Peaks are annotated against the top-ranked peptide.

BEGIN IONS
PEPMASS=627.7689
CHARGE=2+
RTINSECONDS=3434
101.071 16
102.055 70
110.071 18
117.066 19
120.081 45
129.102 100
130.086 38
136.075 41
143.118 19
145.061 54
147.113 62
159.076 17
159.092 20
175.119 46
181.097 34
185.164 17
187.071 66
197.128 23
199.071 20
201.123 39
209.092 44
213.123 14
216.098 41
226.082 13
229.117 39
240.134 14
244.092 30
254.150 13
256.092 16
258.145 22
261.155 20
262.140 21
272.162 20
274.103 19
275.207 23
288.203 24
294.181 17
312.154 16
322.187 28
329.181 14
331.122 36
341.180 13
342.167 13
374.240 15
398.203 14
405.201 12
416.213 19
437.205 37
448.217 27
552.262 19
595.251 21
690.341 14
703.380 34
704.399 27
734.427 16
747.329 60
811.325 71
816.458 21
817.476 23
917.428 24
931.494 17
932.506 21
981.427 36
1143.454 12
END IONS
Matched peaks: 147.11 [y1] | 262.14 [y2] | 448.22 [y3] | 595.25 [y4] | 811.33 [y6] | 981.43 [y8] | 145.06 [b2] | 274.10 [b3] | 331.12 [b4] | 129.10 [y1-H2O] | 130.09 [y1-NH3] | 747.33 [y6-CH4SO] | 917.43 [y8-CH4SO] | 256.09 [b3-H2O] | 117.07 [a2] | 226.08 [internal GEG-H2O] | 240.13 [internal GIS-H2O] | 244.09 [internal GEG] | 258.15 [internal GIS] | 102.06 [imm. E] | 159.09 [imm. W]
Top candidate: SGEGISEM[Oxidation]WDK (prob. 99%)
PTMs: oxidation on M8
Precursor mass error: -0.1 ppm
Share of listed intensity explained: 43%
Backbone bonds with an ion: 8 of 10
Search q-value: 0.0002
Protein match: Methylmalonic aciduria type A protein, mitochondrial (MMAA, Q8IVH4)
Neutral mass: 1253.523 Da

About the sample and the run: This one is from Homo sapiens. The sample: strain: VCaP; material: prostate cancer cell line. Enzyme used for proteolysis: trypsin. Instrument: Q Exactive Plus, HCD.